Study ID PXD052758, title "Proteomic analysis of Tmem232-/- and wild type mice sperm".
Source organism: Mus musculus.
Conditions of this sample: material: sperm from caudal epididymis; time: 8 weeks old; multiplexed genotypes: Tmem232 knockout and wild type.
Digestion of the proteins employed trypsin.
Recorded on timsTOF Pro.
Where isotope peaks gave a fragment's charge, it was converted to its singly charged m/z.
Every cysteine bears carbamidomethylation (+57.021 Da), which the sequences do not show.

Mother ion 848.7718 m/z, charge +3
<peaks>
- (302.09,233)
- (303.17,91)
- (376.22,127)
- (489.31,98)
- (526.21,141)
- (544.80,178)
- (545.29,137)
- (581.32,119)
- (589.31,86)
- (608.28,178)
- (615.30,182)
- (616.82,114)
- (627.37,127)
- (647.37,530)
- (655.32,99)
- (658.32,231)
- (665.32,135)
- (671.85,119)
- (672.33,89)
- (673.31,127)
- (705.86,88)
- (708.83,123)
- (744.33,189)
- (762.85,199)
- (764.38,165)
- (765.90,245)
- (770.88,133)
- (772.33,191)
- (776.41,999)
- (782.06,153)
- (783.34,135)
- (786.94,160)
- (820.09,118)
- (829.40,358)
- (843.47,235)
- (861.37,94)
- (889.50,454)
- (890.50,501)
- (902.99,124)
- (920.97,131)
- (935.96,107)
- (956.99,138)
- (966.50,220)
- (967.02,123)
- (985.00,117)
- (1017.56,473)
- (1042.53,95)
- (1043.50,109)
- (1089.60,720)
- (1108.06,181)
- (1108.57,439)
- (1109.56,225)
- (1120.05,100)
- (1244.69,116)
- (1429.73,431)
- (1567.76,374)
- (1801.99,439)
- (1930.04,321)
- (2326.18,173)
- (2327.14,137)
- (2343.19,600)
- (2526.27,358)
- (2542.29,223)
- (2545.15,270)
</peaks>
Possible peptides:
1. SLEGDLEDLKDQIAQLEASLSAAK [99%]
Modifications: none | Theoretical neutral mass: 2543.2966 Da | Matched intensity: 40% | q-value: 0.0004 | Source protein: Lamin-B1 (Lmnb1, P14733) | Species: Mus musculus | Order not fixed by the main ion series: S1-E3, G4-L6, K10-D11, S21-A22, A23-K24
Fragment annotation: 376.22 y(4), 489.31 y(5), 544.80 y(11)^2+, 608.28 b(11)^2+, 615.30 b(6), 647.37 y(7), 672.33 b(12)^2+, 744.33 b(7), 764.38 b(14)^2+, 776.41 y(8), 786.94 y(15)^2+, 843.47 y(16)^2+, 889.50 y(9), 890.50 y(9) M+1, 956.99 y(18)-NH3^2+, 985.00 b(18)^2+, 1017.56 y(10), 1108.06 y(21)^2+, 1120.05 b(21)-NH3^2+, 1930.04 y(18), 2326.18 y(22)-H2O, 2327.14 b(22)